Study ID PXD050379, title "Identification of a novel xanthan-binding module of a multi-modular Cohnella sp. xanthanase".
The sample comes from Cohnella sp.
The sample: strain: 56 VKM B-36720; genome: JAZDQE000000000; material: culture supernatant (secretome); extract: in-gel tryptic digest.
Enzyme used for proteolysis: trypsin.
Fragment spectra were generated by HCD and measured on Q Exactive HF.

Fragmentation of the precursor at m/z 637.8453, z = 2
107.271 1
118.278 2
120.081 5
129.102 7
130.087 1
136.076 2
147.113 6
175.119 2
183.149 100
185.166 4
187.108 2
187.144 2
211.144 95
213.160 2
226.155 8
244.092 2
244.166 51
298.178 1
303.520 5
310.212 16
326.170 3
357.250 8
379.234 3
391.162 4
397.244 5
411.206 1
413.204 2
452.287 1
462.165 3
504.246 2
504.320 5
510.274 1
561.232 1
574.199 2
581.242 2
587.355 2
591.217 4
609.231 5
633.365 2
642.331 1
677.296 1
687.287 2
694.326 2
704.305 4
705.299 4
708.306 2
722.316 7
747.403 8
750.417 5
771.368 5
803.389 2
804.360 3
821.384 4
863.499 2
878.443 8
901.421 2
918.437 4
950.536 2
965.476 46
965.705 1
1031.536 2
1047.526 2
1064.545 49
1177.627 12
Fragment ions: 120.081 immonium F, 129.102 y1-H2O, 130.087 y1-NH3, 147.113 y1, 183.149 a2, 185.166 int LV-CO, 187.108 int VS, 211.144 b2, 213.160 int LV, 226.155 y2-H2O, 244.092 int NE, 244.166 y2, 310.212 b3, 357.250 y3, 379.234 b4-H2O, 391.162 int NEF, 397.244 b4, 462.165 int SMNE, 504.246 int NEFL, 504.320 y4, 510.274 b5-H2O, 633.365 y5, 642.331 b6, 747.403 y6, 771.368 b7, 878.443 y7, 901.421 b8-NH3, 918.437 b8, 965.476 y8, 1047.526 y9-NH3, 1064.545 y9, 1177.627 y10
Hits: {"PLVSMNEFLPK": "99%"}
Molecular formula: C59H95N13O16S
Monoisotopic mass: 1273.6740 Da
Precursor error: +1.6 ppm
Protein match: Class II fructose-1,6-bisphosphate aldolase (fba, A0ABT6TRJ3)
Neutral mass: 1273.676 Da
Stretches of unproven order: none